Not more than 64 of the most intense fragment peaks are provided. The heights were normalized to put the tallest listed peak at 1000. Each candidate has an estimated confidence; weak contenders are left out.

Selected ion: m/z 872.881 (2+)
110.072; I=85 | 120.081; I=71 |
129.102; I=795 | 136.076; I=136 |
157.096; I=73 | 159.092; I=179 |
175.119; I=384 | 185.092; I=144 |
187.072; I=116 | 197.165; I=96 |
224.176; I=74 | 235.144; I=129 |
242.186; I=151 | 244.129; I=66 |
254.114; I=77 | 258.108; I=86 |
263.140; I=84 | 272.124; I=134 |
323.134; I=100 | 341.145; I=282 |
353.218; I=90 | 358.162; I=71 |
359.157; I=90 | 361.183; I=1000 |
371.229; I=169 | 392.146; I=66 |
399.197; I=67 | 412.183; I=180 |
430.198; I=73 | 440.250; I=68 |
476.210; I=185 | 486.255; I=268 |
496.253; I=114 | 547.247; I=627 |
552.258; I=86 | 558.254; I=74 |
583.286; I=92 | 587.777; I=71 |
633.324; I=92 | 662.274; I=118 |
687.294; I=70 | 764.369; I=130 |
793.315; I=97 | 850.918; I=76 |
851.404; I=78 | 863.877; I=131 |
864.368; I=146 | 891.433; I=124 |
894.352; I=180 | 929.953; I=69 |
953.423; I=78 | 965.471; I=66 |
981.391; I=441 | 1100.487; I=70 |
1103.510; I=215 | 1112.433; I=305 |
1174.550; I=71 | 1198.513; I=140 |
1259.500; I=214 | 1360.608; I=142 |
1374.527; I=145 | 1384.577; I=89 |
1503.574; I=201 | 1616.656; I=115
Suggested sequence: KLEDFMSTMDAN(+0.98)GER (confidence 99%)
Elemental formula: C71H113N19O28S2
Share of listed intensity explained: 56%
Bonds covered: 13 of 14
Taxon: Homo sapiens
Precursor neutral mass: 1743.747 Da
Stretches of unproven order: G13-E14
Peaks accounted for: {"imm(F)": 120.081, "y1": 175.119, "int DA": 187.072, "b2-H2O": 224.176, "b2": 242.186, "b3-H2O": 353.218, "int LED": 358.162, "y3": 361.183, "b3": 371.229, "int EDF": 392.146, "y4": 476.210, "b4": 486.255, "y5": 547.247, "b5": 633.324, "y6": 662.274, "b6": 764.369, "y7": 793.315, "b7": 851.404, "precursor-H2O^2+": 863.877, "precursor-NH3^2+": 864.368, "y9": 981.391, "y10": 1112.433, "b10": 1198.513, "y11": 1259.500, "y12": 1374.527, "b12": 1384.577, "y13": 1503.574, "y14": 1616.656}

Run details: Sample from Homo sapiens. Sample conditions: method: Q Exactive, LC-MS/MS. Proteolytic enzyme: trypsin. Fragmentation by HCD.